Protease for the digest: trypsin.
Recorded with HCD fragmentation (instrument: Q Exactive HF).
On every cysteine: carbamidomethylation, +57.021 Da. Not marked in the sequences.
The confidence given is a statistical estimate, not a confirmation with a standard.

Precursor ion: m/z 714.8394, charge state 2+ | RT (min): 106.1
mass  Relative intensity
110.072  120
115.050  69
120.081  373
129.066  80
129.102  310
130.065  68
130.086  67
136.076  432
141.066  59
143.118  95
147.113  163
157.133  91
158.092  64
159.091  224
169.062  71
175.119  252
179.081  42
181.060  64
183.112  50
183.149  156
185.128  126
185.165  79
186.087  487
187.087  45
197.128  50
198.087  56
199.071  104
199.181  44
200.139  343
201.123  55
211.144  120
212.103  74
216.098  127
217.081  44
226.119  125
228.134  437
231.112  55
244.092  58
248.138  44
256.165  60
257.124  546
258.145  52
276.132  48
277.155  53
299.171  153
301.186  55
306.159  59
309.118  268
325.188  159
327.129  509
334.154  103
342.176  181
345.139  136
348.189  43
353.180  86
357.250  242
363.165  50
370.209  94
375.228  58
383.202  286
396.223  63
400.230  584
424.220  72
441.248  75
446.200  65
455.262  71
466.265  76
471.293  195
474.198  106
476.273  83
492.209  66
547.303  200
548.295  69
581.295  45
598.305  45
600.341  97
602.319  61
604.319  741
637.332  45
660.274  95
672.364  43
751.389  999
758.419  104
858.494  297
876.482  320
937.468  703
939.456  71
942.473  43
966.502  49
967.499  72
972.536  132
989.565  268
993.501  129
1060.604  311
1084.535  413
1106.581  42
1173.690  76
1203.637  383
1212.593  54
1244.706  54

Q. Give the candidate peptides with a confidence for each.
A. ESQFWFGFPQR, 99%

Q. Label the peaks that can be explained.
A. 751.389 y6, 604.319 y5, 937.468 y7, 400.230 y3, 327.129 b3-H2O, 1084.535 y8, 120.081 F immonium, 383.202 y3-NH3, 175.119 y1, 159.091 W immonium, 547.303 y4, 345.139 b3, 474.198 b4-H2O, 199.071 b2-H2O, 660.274 b5-H2O, 492.209 b4, 158.092 y1-NH3, 1212.593 y9, 363.165 SQF internal, 217.081 b2

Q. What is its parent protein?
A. Uncharacterized protein (GEV33_014427, A0A8J6H608), residues 598 to 608; number of other genes with the same peptide: 1.

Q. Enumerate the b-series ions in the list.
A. b2, b3 and b4.